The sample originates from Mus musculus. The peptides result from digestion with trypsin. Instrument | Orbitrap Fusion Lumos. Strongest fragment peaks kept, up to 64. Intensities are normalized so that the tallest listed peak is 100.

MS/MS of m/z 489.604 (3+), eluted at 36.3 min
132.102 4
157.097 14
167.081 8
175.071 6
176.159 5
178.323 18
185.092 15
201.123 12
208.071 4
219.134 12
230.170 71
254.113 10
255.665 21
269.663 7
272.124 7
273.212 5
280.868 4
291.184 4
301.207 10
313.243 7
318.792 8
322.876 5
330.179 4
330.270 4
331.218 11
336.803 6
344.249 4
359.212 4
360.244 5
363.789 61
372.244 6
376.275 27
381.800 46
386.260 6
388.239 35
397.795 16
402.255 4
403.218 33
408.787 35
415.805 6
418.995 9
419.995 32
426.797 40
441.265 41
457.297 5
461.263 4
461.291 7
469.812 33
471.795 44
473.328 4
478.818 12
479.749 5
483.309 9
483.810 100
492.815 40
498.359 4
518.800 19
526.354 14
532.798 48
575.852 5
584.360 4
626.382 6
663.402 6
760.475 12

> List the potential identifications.
[+229.1629]-AAS[+79.9663]PAK[+229.1629]PSSL - 0.99

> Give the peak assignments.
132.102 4 y1
157.097 14 unassigned
167.081 8 unassigned
175.071 6 unassigned
176.159 5 unassigned
178.323 18 unassigned
185.092 15 unassigned
201.123 12 y2-18
208.071 4 unassigned
219.134 12 y2
230.170 71 tag ion
254.113 10 internal PSS-18
255.665 21 unassigned
269.663 7 unassigned
272.124 7 internal PSS
273.212 5 a1
280.868 4 unassigned
291.184 4 unassigned
301.207 10 b1
313.243 7 unassigned
318.792 8 unassigned
322.876 5 unassigned
330.179 4 unassigned
330.270 4 unassigned
331.218 11 unassigned
336.803 6 unassigned
344.249 4 a2
359.212 4 unassigned
360.244 5 unassigned
363.789 61 unassigned
372.244 6 b2
376.275 27 unassigned
381.800 46 unassigned
386.260 6 unassigned
388.239 35 unassigned
397.795 16 unassigned
402.255 4 unassigned
403.218 33 y4
408.787 35 unassigned
415.805 6 unassigned
418.995 9 unassigned
419.995 32 unassigned
426.797 40 unassigned
441.265 41 b3-98
457.297 5 unassigned
461.263 4 unassigned
461.291 7 unassigned
469.812 33 unassigned
471.795 44 unassigned
473.328 4 unassigned
478.818 12 unassigned
479.749 5 unassigned
483.309 9 unassigned
483.810 100 b6-98(2+)
492.815 40 unassigned
498.359 4 unassigned
518.800 19 unassigned
526.354 14 internal PAK[+229.1629]
532.798 48 b6(2+)
575.852 5 b8-98(2+)
584.360 4 unassigned
626.382 6 unassigned
663.402 6 unassigned
760.475 12 y5